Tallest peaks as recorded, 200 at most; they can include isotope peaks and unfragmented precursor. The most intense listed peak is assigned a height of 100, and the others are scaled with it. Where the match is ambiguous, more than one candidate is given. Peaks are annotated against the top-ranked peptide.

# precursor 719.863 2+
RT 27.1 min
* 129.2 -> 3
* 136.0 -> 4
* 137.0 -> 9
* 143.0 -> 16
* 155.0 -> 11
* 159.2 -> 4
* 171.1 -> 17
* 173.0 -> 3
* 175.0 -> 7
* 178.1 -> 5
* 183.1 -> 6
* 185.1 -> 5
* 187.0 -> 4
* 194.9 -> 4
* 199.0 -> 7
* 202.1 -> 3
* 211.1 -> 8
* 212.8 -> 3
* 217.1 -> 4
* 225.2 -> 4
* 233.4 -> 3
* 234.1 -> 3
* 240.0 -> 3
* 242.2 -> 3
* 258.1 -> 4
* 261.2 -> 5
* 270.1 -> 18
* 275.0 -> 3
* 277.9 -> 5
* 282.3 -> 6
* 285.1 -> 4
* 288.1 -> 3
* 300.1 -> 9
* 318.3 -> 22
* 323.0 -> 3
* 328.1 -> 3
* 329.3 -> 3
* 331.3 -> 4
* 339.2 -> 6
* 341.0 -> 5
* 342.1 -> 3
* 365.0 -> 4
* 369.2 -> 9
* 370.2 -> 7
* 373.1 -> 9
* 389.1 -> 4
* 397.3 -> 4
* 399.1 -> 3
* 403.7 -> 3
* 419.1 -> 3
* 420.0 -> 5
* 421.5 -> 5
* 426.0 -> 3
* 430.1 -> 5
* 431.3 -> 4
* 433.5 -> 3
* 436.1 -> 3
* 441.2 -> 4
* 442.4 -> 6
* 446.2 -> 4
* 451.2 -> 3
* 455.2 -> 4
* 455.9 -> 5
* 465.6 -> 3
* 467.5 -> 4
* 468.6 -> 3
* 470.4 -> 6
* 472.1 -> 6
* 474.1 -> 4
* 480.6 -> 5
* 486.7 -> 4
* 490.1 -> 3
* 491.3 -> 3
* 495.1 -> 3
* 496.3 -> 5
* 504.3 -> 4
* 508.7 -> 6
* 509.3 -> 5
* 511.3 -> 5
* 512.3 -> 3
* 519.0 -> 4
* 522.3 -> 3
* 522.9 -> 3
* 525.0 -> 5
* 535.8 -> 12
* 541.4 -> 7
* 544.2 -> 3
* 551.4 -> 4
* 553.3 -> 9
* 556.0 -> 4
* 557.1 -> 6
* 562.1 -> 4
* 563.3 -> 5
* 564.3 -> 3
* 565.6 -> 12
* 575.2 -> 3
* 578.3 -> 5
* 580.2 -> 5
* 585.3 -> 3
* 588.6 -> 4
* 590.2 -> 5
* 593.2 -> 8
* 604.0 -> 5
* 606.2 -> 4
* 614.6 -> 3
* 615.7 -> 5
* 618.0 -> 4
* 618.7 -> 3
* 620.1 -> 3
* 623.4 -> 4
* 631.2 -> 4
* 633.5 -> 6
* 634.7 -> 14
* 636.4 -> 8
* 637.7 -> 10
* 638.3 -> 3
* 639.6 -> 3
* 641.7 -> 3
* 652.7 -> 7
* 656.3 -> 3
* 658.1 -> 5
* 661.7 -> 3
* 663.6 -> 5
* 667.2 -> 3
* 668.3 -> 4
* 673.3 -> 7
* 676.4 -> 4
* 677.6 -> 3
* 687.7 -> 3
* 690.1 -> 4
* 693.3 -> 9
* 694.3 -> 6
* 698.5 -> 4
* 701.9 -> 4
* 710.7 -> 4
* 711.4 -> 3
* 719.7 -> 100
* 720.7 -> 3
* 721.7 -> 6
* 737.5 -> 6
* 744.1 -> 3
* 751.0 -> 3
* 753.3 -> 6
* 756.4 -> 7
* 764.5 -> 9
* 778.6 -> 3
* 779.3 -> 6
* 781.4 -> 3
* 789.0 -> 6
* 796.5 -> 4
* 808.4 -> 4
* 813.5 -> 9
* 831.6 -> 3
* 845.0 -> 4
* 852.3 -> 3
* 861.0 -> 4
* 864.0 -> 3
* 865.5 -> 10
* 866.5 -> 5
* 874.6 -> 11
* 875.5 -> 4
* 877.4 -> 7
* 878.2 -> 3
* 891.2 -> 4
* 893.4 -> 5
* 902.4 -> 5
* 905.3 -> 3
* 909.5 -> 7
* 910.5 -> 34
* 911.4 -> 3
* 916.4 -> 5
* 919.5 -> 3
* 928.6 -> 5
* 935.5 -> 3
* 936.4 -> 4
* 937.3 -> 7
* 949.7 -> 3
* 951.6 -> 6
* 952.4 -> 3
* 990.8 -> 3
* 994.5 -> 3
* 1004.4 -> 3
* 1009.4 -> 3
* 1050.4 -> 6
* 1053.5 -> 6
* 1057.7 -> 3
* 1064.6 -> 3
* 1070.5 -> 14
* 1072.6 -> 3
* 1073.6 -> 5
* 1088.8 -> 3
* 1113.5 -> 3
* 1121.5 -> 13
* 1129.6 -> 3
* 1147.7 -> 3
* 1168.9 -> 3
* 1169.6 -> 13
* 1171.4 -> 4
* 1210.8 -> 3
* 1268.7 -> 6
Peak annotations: 136.0 = imm Y; 143.0 = a2; 155.0 = y1; 171.1 = b2; 242.2 = a3; 270.1 = b3; 318.3 = y2; 369.2 = b4; 511.3 = b5-18; 535.8 = y8(2+); 544.2 = y4-18; 634.7 = y10(2+); 813.5 = y6; 877.4 = b8; 878.2 = b8 iso1; 910.5 = y7; 911.4 = y7 iso1; 1070.5 = y8; 1121.5 = b10; 1169.6 = y9; 1268.7 = y10
Suggested sequence: AVVVC(+57.02)PK(+8.01)DEDYK(+8.01) (99%)
Modified residues: carbamidomethylation on C5, a heavy SILAC label on K7 and a heavy SILAC label on K12 | Chemical formula: C50[13C]12H99N11[15N]4O21S | Explained intensity: 21% | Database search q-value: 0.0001 | From protein: Heterogeneous nuclear ribonucleoprotein U (HNRNPU, Q00839) | Position in protein: 603-614 | Organism: Homo sapiens | Stretches of unproven order: A1-V2, K7-D8, E9-D10

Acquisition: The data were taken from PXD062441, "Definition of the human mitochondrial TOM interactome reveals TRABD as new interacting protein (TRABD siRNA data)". Organism: Homo sapiens. Protease: trypsin. Recorded with HCD fragmentation (instrument: Orbitrap Ascend). MS2 resolution: low (0.5 m/z tolerance).